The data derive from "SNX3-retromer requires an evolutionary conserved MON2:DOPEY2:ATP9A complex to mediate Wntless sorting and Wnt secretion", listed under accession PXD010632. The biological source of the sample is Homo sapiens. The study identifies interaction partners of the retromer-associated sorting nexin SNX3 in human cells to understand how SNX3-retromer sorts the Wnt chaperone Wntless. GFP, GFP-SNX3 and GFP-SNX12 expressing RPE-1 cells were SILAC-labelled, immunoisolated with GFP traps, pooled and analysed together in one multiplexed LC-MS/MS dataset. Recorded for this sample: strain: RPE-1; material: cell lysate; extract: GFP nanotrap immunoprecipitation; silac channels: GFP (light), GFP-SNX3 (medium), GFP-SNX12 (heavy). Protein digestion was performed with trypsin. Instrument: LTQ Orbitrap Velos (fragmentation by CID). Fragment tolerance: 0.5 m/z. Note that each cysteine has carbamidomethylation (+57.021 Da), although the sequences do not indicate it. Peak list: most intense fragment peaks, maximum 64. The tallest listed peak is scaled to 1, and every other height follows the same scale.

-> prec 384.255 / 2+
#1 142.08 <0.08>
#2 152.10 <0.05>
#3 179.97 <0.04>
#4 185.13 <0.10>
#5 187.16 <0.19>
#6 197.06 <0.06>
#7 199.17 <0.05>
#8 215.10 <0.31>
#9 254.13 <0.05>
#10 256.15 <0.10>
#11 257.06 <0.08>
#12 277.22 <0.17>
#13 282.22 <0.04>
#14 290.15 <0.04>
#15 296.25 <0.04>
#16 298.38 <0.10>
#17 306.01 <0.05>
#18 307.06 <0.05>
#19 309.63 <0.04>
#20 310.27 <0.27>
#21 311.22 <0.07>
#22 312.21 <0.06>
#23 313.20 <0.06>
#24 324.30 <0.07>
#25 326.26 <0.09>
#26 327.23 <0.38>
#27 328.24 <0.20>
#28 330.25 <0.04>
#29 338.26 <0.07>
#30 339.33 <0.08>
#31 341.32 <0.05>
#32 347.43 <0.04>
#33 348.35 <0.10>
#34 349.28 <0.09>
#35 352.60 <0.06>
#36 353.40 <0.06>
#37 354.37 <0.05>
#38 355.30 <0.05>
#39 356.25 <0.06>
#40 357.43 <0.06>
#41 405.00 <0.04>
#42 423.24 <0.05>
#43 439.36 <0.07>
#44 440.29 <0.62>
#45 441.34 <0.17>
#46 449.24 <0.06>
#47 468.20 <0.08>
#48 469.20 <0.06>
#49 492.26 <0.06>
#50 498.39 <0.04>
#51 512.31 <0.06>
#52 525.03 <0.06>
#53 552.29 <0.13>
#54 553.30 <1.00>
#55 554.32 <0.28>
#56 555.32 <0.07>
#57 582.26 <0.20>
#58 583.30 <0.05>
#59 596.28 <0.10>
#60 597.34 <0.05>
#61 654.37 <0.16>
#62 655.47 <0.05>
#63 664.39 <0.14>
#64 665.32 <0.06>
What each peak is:
m/z 185.13: y1 +R[Label:13C(6)15N(4)]
m/z 256.15: y2 +A
m/z 327.23: y3 +A
m/z 440.29: y4 +L
m/z 553.30: y5 +I
m/z 277.22: y5 2+
m/z 654.37: y6 +T
m/z 215.10: b2 +LT
m/z 328.24: b3 +I
m/z 441.34: b4 +L
m/z 512.31: b5 +A
m/z 197.06: b2-H2O
m/z 187.16: a2
m/z 310.27: b3-H2O or y3-NH3
m/z 554.32: y5 iso1
m/z 655.47: y6 iso1
Sequences that fit:
1) LTILAAR[Label:13C(6)15N(4)] | 99%
Mods: a heavy SILAC label on R7; Calculated monoisotopic mass: 766.4940 Da; Explained intensity: 56%; Protein: Myosin light chain kinase, smooth muscle (MYLK, Q15746); Protein positions: 1295-1301; Protein's organism: Homo sapiens; Precursor neutral mass: 766.495 Da; Order not shown by the fragments: none